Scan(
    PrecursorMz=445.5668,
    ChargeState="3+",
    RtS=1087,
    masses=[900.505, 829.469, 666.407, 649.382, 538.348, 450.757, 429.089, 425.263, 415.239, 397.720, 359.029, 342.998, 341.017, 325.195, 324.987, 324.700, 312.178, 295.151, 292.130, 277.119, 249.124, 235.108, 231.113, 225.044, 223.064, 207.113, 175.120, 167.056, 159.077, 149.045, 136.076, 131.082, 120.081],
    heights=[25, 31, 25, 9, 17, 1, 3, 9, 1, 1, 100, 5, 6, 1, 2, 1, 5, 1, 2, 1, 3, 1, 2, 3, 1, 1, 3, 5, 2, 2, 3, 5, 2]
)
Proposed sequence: SAEFAYQLLHR - confident, 99%
Mods: none | Formula: C61H91N17O17 | Monoisotopic mass: 1333.6779 Da | Intensity explained: 53% | Bond coverage: 8 of 10 | Protein match: PHD-finger domain-containing protein (BN1205_024690, V4ZPR2) | Protein's organism: Toxoplasma gondii | Precursor neutral mass: 1333.679 Da | Cleavage: one end was not made by the enzyme
Ions assigned:
y1	175.120
y2	312.178
y3	425.263
y4	538.348
y5	666.407
y6	829.469
y6++	415.239
y7	900.505
y7++	450.757
b2	159.077
y2-NH3	295.151
y5-NH3	649.382
y5-NH3++	325.195
a2	131.082
AY-CO internal	207.113
AY internal	235.108
EF-CO internal	249.124
EF internal	277.119
YQ internal	292.130
immonium F	120.081
immonium Y	136.076

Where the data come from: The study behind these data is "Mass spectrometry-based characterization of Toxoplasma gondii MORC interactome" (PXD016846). The study's record names Toxoplasma gondii RH and Toxoplasma gondii PRU. The study asks which proteins bind the Toxoplasma gondii MORC protein, a transcriptional repressor of sexual commitment. HA-Flag-tagged MORC was affinity purified from tachyzoites of two strains (RH and Pru, both lacking ku80), and the co-purified proteins were separated by gel and identified by tandem mass spectrometry. Experimental condition: genotype: HA-Flag-tagged MORC, ku80 knockout; material: parasite cell extract, affinity purified eluate gel band; treatment: anti-FLAG pull-down of MORC. Proteins were proteolysed with trypsin.